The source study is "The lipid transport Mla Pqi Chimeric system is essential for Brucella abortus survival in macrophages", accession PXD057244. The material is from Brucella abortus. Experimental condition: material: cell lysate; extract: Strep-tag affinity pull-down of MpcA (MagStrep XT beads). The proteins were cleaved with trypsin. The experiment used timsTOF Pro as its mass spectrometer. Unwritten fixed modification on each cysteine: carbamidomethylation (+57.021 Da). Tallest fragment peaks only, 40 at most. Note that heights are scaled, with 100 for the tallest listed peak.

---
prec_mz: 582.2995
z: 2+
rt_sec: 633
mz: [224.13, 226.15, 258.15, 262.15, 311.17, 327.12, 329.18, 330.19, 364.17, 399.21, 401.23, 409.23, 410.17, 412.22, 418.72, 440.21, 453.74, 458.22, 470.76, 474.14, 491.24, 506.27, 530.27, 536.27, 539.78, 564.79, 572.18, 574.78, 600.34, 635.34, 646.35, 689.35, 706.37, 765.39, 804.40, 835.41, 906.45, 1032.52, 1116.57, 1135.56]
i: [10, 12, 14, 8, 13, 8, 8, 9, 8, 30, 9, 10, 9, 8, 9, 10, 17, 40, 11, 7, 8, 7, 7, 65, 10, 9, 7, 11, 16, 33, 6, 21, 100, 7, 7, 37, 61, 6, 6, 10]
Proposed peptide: SGLAEAVHHSR, probability 0.99
Modified residues: none | Theoretical neutral mass: 1162.5843 Da | Error: +0.1 ppm | Explained intensity: 69% | Bond coverage: 7 of 10 | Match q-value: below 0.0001 | Precursor neutral mass: 1162.584 Da | Stretches of unproven order: S1-L3, S10-R11
Marked peaks: 258.15 b3; 262.15 y2; 311.17 b4-H2O; 329.18 b4; 399.21 y3; 440.21 b5-H2O; 453.74 y8²⁺; 458.22 b5; 530.27 y10-NH3²⁺; 536.27 y4; 635.34 y5; 689.35 y6-NH3; 706.37 y6; 765.39 b8; 835.41 y7; 906.45 y8